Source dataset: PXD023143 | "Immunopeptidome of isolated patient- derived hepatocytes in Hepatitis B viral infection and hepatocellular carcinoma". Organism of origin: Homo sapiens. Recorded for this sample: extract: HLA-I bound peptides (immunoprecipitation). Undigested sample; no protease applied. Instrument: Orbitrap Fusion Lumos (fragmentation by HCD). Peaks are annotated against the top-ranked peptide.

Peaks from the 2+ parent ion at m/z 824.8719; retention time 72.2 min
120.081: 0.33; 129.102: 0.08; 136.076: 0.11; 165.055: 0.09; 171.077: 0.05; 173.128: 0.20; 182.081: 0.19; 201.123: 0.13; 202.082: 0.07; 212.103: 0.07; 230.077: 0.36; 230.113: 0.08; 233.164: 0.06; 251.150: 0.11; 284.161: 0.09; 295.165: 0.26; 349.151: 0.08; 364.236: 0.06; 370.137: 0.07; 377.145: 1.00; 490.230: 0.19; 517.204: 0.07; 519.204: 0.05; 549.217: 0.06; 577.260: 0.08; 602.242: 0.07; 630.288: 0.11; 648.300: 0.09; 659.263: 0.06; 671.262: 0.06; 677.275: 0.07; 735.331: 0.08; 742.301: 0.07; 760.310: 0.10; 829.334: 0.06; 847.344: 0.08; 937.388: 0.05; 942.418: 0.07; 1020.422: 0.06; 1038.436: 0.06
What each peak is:
377.145 → b3
230.077 → b2
120.081 → imm. F
295.165 → y2
173.128 → internal-LS-CO
490.230 → b4
182.081 → y1
201.123 → internal-LS
136.076 → imm. Y
630.288 → b6-H2O
648.300 → b6
735.331 → b7
230.113 → internal-TQ
577.260 → b5
349.151 → a3
202.082 → a2
212.103 → internal-TQ-H2O
1038.436 → b10
1020.422 → b10-H2O
937.388 → b9
Plausible peptides: {"NDFLSASSDTQTSLY": "secure, 99%"}
Molecular formula: C70H105N17O29
Monoisotopic mass: 1647.7264 Da
Error: +1.7 ppm
Intensity explained: 71%
Bonds covered: 10 of 14
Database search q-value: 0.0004
From protein: Hydroxymethylglutaryl-CoA synthase, mitochondrial (HMGCS2, P54868)
Measured neutral mass: 1647.729 Da